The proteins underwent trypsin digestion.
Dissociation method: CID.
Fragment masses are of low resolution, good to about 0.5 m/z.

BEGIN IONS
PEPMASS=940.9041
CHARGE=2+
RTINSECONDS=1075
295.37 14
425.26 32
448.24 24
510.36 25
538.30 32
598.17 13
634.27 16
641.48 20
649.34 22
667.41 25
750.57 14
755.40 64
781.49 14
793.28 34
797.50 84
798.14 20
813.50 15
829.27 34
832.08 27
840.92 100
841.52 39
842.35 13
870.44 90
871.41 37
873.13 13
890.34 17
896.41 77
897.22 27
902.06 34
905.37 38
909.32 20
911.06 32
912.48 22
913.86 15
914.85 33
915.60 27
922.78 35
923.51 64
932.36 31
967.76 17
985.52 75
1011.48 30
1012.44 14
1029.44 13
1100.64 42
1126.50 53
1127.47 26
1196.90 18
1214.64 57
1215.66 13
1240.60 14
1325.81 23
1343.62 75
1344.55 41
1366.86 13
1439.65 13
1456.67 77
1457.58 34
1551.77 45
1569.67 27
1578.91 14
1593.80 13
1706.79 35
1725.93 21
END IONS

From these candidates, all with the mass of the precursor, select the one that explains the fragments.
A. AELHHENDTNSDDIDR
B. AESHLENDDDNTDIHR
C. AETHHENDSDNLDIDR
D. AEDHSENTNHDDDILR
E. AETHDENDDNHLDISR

Answer B: AESHLENDDDNTDIHR.

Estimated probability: 99%
Fragment ions:
641.48,y5
755.40,y6
870.44,y7
985.52,y8
1100.64,y9
1214.64,y10
1343.62,y11
1456.67,y12
1593.80,y13
797.50,y13²⁺
840.92,y14²⁺
905.37,y15²⁺
538.30,b5
667.41,b6
781.49,b7
896.41,b8
1011.48,b9
1126.50,b10
1240.60,b11
1569.67,b14
1706.79,b15
832.08,y14-H2O²⁺
649.34,b6-H2O
510.36,a5
425.26,b4 or y3
1439.65,y12-NH3 or b13-NH3
871.41,y7 M+1
897.22,b8 M+1
1012.44,b9 M+1
1127.47,b10 M+1
1215.66,y10 M+1
1344.55,y11 M+1
1457.58,y12 M+1